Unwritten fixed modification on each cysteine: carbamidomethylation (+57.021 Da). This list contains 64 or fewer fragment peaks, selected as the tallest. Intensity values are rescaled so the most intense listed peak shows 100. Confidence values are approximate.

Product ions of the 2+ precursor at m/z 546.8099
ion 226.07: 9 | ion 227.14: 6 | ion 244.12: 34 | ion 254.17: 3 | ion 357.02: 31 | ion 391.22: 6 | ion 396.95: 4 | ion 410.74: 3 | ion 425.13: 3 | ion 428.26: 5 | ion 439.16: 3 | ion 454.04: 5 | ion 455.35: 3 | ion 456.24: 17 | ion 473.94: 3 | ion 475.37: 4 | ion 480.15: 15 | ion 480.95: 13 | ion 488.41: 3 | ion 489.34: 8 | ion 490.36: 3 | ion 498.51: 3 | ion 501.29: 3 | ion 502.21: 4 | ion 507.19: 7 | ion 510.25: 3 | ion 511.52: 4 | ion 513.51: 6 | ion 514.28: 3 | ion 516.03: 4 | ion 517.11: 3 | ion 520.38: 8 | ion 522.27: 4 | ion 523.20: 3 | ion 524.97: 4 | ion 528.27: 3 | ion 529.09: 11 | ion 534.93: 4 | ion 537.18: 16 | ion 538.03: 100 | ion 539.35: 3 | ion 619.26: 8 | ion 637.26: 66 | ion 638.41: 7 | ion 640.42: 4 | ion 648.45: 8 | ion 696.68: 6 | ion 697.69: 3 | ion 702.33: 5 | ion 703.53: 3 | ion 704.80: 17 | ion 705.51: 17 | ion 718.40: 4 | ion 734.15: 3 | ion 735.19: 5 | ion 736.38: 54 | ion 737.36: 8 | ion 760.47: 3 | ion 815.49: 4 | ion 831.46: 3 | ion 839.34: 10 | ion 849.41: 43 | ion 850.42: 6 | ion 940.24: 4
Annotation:
  226.07 b2-18
  244.12 b2
  254.17 y2
  357.02 b3
  391.22 y3
  439.16 b4-17
  456.24 b4
  480.15 y8-18^2
  489.34 y8^2
  537.18 b5-18
  538.03 parent-18^2
  619.26 y5-18
  637.26 y5
  638.41 y5 M+1
  702.33 b6
  718.40 y6-18
  736.38 y6
  737.36 y6 M+1
  831.46 y7-18
  839.34 b7
  849.41 y7
  850.42 y7 M+1
Proposed peptides:
* DQLVVFHTK[+6.0201] (confidence 0.99)
Modified residues: a heavy SILAC label on K9 | Theoretical neutral mass: 1091.6071 Da | Precursor error: -1.7 ppm | Share of listed intensity explained: 68% | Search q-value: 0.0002 | Protein match: Unconventional myosin-Id (Myo1d, Q5SYD0) | Residues: 914-922 | Taxon: Mus musculus | Residues the ladder does not order: V5-F6, T8-K9

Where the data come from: The sample was taken from Mus musculus. Conditions of this sample: strain: TtT/GF; material: cultured cells; silac mix: vehicle (light) and SB431542 TGFβ receptor I inhibitor (heavy); fraction: fraction 15. The digesting enzyme was trypsin. Spectrometer: LTQ Orbitrap. Low-resolution MS/MS; allow 0.5 m/z on fragment masses.